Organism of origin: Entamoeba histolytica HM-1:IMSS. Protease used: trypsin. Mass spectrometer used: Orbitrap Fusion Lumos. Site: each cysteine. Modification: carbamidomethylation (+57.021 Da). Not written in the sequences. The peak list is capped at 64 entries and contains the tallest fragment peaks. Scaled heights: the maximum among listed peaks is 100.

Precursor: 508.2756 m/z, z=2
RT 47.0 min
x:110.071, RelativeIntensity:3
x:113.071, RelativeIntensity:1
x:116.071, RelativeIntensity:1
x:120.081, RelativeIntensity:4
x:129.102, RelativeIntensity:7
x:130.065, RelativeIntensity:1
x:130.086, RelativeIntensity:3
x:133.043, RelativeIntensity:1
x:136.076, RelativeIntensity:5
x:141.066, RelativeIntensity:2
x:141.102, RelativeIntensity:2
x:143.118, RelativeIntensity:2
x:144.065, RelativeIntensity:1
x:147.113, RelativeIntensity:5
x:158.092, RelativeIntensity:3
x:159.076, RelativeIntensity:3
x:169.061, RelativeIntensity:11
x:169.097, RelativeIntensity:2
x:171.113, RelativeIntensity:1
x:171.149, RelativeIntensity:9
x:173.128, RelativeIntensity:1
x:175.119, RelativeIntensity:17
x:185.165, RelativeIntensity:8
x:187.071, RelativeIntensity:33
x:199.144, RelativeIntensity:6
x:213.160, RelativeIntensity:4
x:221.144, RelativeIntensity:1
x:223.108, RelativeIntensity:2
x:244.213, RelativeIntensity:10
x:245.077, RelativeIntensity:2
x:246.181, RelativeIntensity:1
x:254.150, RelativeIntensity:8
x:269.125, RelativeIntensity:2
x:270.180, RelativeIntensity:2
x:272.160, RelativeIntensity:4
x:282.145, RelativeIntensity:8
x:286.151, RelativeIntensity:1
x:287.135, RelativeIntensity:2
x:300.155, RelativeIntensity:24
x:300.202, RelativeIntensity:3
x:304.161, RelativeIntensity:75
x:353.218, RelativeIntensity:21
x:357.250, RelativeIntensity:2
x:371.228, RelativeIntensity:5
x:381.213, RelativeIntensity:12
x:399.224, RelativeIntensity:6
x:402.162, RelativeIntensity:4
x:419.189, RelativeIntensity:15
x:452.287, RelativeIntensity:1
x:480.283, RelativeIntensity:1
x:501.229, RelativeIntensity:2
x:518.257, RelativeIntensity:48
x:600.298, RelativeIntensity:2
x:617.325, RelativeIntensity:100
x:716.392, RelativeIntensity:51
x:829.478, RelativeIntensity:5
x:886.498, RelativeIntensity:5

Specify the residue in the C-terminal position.
That is arginine (R).

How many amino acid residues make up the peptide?
It contains 9 residues.

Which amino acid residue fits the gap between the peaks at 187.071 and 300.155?
With a residue mass of 113.084, leucine or isoleucine (L/I) matches the gap of 113.084.

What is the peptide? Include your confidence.
#1 EGLVVVDER, probability 99%

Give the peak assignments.
143.118 int(GL-CO)
158.092 y1-NH3
159.076 a2
169.061 b2-H2O
171.113 int(GL)
171.149 int(VV-CO)
175.119 y1
185.165 int(LV-CO)
187.071 b2
199.144 int(VV)
213.160 int(LV)
245.077 int(DE)
270.180 int(GLV)
272.160 a3
282.145 b3-H2O
286.151 y2-H2O
287.135 y2-NH3
300.155 b3
304.161 y2
371.228 a4
381.213 b4-H2O
399.224 b4
402.162 y3-NH3
419.189 y3
480.283 b5-H2O
501.229 y4-NH3
518.257 y4
600.298 y5-NH3
617.325 y5
716.392 y6
829.478 y7
886.498 y8

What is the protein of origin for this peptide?
Nuclease domain containing protein (EHI_101240, C4M8B5), residues 438 to 446.

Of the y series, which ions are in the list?
y1, y2, y3, y4, y5, y6, y7 and y8.